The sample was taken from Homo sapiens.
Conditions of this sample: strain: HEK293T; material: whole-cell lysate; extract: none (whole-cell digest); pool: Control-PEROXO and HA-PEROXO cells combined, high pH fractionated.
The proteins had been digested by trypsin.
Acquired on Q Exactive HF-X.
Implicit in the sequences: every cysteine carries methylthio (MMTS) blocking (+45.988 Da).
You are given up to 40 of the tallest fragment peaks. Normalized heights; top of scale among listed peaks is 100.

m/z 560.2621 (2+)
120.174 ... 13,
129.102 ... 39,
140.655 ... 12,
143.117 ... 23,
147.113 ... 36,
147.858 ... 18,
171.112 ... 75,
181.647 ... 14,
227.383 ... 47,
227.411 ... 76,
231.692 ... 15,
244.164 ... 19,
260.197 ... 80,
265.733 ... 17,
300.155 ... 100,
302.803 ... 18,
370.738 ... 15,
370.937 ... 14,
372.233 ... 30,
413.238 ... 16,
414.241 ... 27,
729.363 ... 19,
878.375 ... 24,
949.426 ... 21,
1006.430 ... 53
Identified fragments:
129.102 y(1)-H2O
143.117 a(2)
147.113 y(1)
171.112 b(2)
244.164 y(2)
878.375 y(7)
949.426 y(8)
1006.430 y(9)
Best hit: IGACELNEPK
ID confidence: 99%
Lower-ranked matches: nothing close
Error: -0.3 ppm
Share of listed intensity explained: 35%
Cleavages seen: 5 of 9
Organism: Homo sapiens
Precursor neutral mass: 1118.510 Da